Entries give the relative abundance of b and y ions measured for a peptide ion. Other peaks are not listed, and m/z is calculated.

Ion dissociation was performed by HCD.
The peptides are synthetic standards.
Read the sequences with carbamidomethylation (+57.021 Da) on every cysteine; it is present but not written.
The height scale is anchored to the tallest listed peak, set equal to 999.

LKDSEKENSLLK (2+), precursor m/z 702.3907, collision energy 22
147.11 | 480 y1
242.19 | 654 b2
260.20 | 278 y2
357.21 | 338 b3
573.29 | 377 b5
581.80 | 879 y10(2+)
629.34 | 703 b11(2+)
645.85 | 318 y11(2+)
831.49 | 248 y7
1047.57 | 552 y9
1144.58 | 316 b10
1162.59 | 999 y10
1257.67 | 554 b11

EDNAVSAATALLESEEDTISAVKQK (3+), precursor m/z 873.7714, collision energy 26
147.11 | 18 y1
245.08 | 47 b2
275.17 | 36 y2
359.12 | 146 b3
403.27 | 102 y3
430.16 | 252 b4
502.33 | 22 y4
529.23 | 91 b5
573.37 | 24 y5
616.26 | 15 b6
660.40 | 101 y6
667.84 | 16 y12(2+)
687.29 | 15 b7
732.36 | 30 y13(2+)
773.49 | 17 y7
788.91 | 37 y14(2+)
845.45 | 72 y15(2+)
880.97 | 58 y16(2+)
931.49 | 130 y17(2+)
967.01 | 202 y18(2+)
989.56 | 36 y9
1002.53 | 225 y19(2+)
1046.04 | 999 y20(2+)
1095.58 | 386 y21(2+)
1118.61 | 60 y10
1131.10 | 72 y22(2+)
1188.12 | 75 y23(2+)
1245.63 | 14 y24(2+)
1247.65 | 36 y11
1334.68 | 128 y12
1463.72 | 106 y13
1576.81 | 73 y14
1689.89 | 29 y15
1760.93 | 13 y16

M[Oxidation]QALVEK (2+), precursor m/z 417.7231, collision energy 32
147.11 | 999 y1
276.10 | 261 b2
276.16 | 662 y2
347.14 | 330 b3
375.22 | 482 y3
460.22 | 85 b4
488.31 | 624 y4
559.34 | 810 y5
687.40 | 185 y6

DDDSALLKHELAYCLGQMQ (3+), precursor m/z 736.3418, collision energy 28
147.08 | 999 y1
231.06 | 57 b2
278.12 | 518 y2
346.09 | 56 b3
406.18 | 26 y3
433.12 | 47 b4
463.20 | 26 y4
504.16 | 102 b5
562.76 | 29 b10(2+)
617.24 | 113 b6
619.31 | 24 b11(2+)
654.83 | 51 b12(2+)
816.37 | 297 b14(2+)
872.91 | 137 b15(2+)
901.42 | 88 b16(2+)
965.45 | 419 b17(2+)
1030.97 | 87 b18(2+)
1237.61 | 31 b11
1308.64 | 47 b12
1471.71 | 37 b13

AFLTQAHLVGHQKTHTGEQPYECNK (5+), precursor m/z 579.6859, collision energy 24
147.11 | 55 y1
219.11 | 999 b2
261.16 | 98 y2
332.20 | 92 b3
405.68 | 843 y6(2+)
421.19 | 130 y3
469.71 | 47 y7(2+)
534.23 | 28 y8(2+)
550.23 | 311 y4
573.93 | 164 y14(3+)
588.32 | 25 b11(2+)
613.26 | 62 y10(2+)
638.62 | 31 y16(3+)
653.01 | 59 b18(3+)
671.65 | 32 y17(3+)
695.69 | 409 b19(3+)
709.34 | 62 y18(3+)
713.29 | 155 y5
755.03 | 96 y19(3+)
778.71 | 173 y20(3+)
796.36 | 35 y13(2+)
810.35 | 929 y6
821.39 | 245 y21(3+)
855.08 | 150 y22(3+)
860.39 | 44 y14(2+)
1124.47 | 30 y9

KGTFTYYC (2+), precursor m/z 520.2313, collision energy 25
179.05 | 999 y1
186.12 | 10 b2
287.17 | 20 b3
342.11 | 385 y2
434.24 | 44 b4
505.18 | 35 y3
535.29 | 76 b5
606.22 | 17 y4
698.35 | 379 b6
861.41 | 519 b7

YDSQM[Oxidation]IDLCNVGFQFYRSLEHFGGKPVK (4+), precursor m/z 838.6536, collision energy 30
147.11 | 255 y1
279.10 | 482 b2
343.23 | 189 y3
366.13 | 190 b3
435.25 | 166 y8(2+)
494.19 | 141 b4
585.37 | 208 y6
641.22 | 264 b5
666.35 | 203 y17(3+)
699.37 | 96 y18(3+)
732.44 | 260 y7
790.73 | 186 y20(3+)
828.43 | 432 y21(3+)
866.77 | 436 y22(3+)
869.50 | 136 y8
896.98 | 210 y15(2+)
904.46 | 463 y23(3+)
953.48 | 271 y24(3+)
970.51 | 244 y16(2+)
999.02 | 999 y17(2+)
1048.56 | 181 y18(2+)
1105.58 | 212 y19(2+)
1185.59 | 191 y20(2+)

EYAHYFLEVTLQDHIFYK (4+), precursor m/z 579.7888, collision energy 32
147.11 | 393 y1
293.11 | 16 b2
310.18 | 404 y2
354.20 | 32 y5(2+)
355.19 | 15 y8(3+)
388.87 | 57 y9(3+)
411.71 | 38 y6(2+)
457.24 | 400 y3
475.74 | 253 y7(2+)
501.21 | 74 b4
527.24 | 18 b8(2+)
532.28 | 560 y8(2+)
570.33 | 158 y4
582.81 | 999 y9(2+)
632.34 | 505 y10(2+)
651.67 | 17 y15(3+)
664.27 | 114 b5
675.35 | 45 y16(3+)
696.86 | 238 y11(2+)
707.39 | 293 y5
753.40 | 94 y12(2+)
805.38 | 109 b13(2+)
811.34 | 184 b6
822.41 | 456 y6
924.43 | 82 b7
950.47 | 497 y7
1053.47 | 85 b8
1063.56 | 217 y8
1164.60 | 200 y9